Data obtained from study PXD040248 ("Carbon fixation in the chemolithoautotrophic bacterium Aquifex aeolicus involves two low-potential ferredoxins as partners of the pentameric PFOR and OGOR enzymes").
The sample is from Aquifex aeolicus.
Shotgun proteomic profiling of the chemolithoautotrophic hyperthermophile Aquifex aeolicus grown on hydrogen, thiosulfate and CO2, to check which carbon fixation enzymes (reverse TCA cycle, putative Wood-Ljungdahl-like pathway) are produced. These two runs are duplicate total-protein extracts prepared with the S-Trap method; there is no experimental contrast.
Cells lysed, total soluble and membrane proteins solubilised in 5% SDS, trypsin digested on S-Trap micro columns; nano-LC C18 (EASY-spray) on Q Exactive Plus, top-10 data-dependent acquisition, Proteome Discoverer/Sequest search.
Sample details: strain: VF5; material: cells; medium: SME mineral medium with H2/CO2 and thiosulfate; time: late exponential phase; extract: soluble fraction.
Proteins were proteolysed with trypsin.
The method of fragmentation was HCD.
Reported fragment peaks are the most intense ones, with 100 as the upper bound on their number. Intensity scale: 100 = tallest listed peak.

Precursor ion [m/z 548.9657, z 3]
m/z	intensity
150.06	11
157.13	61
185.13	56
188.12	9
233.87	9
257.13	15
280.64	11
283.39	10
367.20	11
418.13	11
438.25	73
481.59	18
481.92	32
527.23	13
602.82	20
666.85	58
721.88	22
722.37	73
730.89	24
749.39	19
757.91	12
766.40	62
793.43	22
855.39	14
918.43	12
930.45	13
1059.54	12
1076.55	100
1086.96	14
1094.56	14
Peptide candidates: {"IAQGAKPGEGGQLPGHK": "near certain"}
Formula: C71H117N23O22
Precursor mass error: +0.6 ppm
Cleavages seen: 8 of 16
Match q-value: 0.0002
Protein: Glutamate synthase [NADPH] large chain (gltB, A0A9D1CFA4)
Residues: 962-978
Taxon: Aquifex aeolicus
Neutral mass: 1643.875 Da
Stretches of unproven order: G4-A5, P7-E9, G10-Q12, P14-K17
Peak assignments: 157.13 is a2 | 185.13 is b2 | 257.13 is int. AQG | 438.25 is y4 | 602.82 is y12++ | 666.85 is y14++ | 721.88 is y15-H2O++ | 722.37 is y15-NH3++ | 730.89 is y15++ | 766.40 is y16++ | 793.43 is y8 | 1076.55 is y11 | 1094.56 is b12